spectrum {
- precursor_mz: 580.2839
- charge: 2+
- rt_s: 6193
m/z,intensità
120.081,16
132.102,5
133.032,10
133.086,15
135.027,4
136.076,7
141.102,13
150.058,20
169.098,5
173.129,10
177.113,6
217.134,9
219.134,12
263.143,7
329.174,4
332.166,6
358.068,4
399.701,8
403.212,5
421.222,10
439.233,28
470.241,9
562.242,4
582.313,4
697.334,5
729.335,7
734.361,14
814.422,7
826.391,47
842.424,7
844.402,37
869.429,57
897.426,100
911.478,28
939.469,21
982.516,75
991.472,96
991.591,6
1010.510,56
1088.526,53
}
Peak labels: 150.058 (y1), 263.143 (y2), 697.334 (y5), 844.402 (y6), 991.472 (y7), 1088.526 (y8), 169.098 (b2), 734.361 (b6), 897.426 (b7), 1010.510 (b8), 826.391 (y6-18), 141.102 (a2), 869.429 (a7), 982.516 (a8), 120.081 (F immonium), 136.076 (Y immonium)
Proposed peptide: APFFRDYIM (prob. 0.99)
Modifications: none
Chemical formula: C56H78N12O13S
Mass error: +0.0 ppm
Explained intensity: 73%
Backbone bonds with an ion: 7 of 8
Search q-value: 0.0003
Source protein: 2-acylglycerol O-acyltransferase 2 (MOGAT2, Q3SYC2)
Measured neutral mass: 1158.553 Da

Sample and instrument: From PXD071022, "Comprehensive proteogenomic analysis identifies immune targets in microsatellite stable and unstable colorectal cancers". Organism: Homo sapiens. Sample details: material: primary tumor tissue (rectum); clinical group: rectum adenocarcinoma; extract: HLA class I peptides (W6/32 immunoprecipitation). Note that the peptides were measured with no protease digestion. These spectra were measured on Orbitrap Ascend.